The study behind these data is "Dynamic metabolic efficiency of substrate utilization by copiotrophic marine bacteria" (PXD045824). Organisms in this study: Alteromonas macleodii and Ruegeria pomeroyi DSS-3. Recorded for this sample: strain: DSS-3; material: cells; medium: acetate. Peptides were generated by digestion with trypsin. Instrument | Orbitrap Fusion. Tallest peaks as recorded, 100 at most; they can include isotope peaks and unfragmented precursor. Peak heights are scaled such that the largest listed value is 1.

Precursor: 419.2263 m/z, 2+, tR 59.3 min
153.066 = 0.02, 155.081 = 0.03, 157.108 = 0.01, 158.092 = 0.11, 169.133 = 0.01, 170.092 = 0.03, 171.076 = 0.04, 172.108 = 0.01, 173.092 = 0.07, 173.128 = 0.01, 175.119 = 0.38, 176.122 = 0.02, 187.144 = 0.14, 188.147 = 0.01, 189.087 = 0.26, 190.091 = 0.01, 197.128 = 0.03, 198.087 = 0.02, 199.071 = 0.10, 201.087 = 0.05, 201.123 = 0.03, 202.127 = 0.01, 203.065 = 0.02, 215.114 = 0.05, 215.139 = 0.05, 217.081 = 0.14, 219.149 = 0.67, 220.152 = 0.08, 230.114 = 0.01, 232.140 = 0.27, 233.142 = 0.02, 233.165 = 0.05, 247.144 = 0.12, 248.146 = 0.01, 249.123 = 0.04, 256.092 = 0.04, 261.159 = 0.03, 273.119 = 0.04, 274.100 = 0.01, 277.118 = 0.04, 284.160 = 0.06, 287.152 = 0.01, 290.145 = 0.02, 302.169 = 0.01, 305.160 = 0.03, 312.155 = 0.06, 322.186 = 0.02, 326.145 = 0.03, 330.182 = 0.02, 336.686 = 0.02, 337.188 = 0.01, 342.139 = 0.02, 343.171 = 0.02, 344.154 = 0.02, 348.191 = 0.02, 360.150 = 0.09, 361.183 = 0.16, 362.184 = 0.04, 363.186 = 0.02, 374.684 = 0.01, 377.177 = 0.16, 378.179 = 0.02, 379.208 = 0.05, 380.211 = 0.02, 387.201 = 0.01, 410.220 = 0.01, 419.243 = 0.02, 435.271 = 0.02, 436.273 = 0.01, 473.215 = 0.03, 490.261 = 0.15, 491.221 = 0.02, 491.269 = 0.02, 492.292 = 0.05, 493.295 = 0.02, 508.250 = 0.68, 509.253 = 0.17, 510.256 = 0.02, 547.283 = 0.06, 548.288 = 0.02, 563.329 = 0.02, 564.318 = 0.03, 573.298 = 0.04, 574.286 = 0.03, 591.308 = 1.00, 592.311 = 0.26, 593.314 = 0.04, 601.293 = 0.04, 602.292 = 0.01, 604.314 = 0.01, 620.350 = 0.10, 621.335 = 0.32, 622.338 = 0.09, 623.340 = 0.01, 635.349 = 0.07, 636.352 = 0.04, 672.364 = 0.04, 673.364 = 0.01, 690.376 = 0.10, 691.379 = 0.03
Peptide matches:
1. FVTLSDR (almost certain)
Monoisotopic mass: 836.4392 Da; Matched intensity: 51%; Backbone bonds with an ion: 6 of 6; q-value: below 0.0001; Measured neutral mass: 836.438 Da; Residues the ladder does not order: none
Fragment ions: 157.108 (y1-H2O+) | 158.092 (y1-NH3+) | 173.128 (int VT-CO) | 175.119 (y1+) | 176.122 (y1+ iso1) | 187.144 (int TL-CO) | 188.147 (int TL-CO iso1) | 197.128 (int TL-H2O) | 201.123 (int VT) | 203.065 (int SD) | 215.139 (int TL) | 219.149 (a2+) | 220.152 (a2+ iso1) | 247.144 (b2+) | 248.146 (b2+ iso1) | 273.119 (y2-NH3+) | 284.160 (int TLS-H2O) | 287.152 (y5-H2O++) | 290.145 (y2+) | 302.169 (int TLS) | 330.182 (b3-H2O+) | 336.686 (y6-H2O++) | 337.188 (y6-H2O++ iso1) | 348.191 (b3+) | 360.150 (y3-NH3+) | 377.177 (y3+) | 378.179 (y3+ iso1) | 410.220 (parent-H2O++) | 490.261 (y4+) | 491.269 (y4+ iso1) | 573.298 (y5-H2O+) | 574.286 (y5-NH3+) | 591.308 (y5+) | 592.311 (y5+ iso1) | 593.314 (y5+ iso2) | 672.364 (y6-H2O+) | 673.364 (y6-H2O+ iso1) | 690.376 (y6+) | 691.379 (y6+ iso1)